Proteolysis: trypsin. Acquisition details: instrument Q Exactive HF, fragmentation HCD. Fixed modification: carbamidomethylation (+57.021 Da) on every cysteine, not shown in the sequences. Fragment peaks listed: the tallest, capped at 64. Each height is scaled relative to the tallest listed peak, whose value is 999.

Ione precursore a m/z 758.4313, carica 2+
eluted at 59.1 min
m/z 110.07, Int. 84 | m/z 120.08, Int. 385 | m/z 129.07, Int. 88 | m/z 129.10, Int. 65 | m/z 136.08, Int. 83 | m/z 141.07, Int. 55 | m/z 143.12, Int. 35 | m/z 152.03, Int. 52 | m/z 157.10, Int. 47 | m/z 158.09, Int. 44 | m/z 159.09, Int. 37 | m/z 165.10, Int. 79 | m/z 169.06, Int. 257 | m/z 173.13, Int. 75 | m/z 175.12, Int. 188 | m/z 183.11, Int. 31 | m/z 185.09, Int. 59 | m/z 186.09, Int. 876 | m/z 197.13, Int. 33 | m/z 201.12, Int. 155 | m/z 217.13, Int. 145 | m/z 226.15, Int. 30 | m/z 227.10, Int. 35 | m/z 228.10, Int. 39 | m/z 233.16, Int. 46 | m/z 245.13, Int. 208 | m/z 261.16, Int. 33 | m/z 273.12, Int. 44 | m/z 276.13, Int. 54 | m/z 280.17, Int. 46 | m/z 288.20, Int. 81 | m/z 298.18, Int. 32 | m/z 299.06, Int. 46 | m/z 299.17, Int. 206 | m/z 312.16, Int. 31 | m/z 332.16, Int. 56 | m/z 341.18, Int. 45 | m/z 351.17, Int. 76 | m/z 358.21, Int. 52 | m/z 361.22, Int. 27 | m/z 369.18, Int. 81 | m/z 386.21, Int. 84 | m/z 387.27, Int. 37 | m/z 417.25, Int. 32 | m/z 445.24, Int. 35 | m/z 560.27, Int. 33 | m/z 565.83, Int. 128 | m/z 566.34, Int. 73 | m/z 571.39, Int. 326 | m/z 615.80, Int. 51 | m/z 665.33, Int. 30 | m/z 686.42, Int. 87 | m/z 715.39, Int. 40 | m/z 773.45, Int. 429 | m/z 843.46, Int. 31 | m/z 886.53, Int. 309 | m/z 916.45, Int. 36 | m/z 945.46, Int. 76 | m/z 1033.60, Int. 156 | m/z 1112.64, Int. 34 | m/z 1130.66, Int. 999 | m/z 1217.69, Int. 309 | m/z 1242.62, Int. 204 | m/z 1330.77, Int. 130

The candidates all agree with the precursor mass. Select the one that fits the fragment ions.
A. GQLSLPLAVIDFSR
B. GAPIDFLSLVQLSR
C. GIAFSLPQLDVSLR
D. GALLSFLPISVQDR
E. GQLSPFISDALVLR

(E)
How many b and y ions does each candidate match? 8 for A, 2 for B, 2 for C, 2 for D and 15 for E.

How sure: 99%
Fragment matches: 120.08 -> imm F, 157.10 -> internal SP-CO, 158.09 -> a2+, 169.06 -> b2-NH3+, 173.13 -> internal LS-CO, 175.12 -> y1+, 183.11 -> internal LS-H2O, 185.09 -> internal SP, 186.09 -> b2+, 201.12 -> internal LS, 217.13 -> internal PF-CO, 233.16 -> internal FI-CO, 245.13 -> internal PF, 261.16 -> internal FI, 280.17 -> internal LSP-H2O, 288.20 -> y2+, 298.18 -> internal LSP, 299.17 -> b3+, 332.16 -> internal SPF, 358.21 -> internal PFI, 369.18 -> b4-NH3+, 386.21 -> b4+, 387.27 -> y3+, 445.24 -> internal LSPF, 560.27 -> internal PFISD, 565.83 -> y10++, 571.39 -> y5+, 686.42 -> y6+, 773.45 -> y7+, 886.53 -> y8+, 1033.60 -> y9+, 1112.64 -> y10-H2O+, 1130.66 -> y10+, 1217.69 -> y11+, 1330.77 -> y12+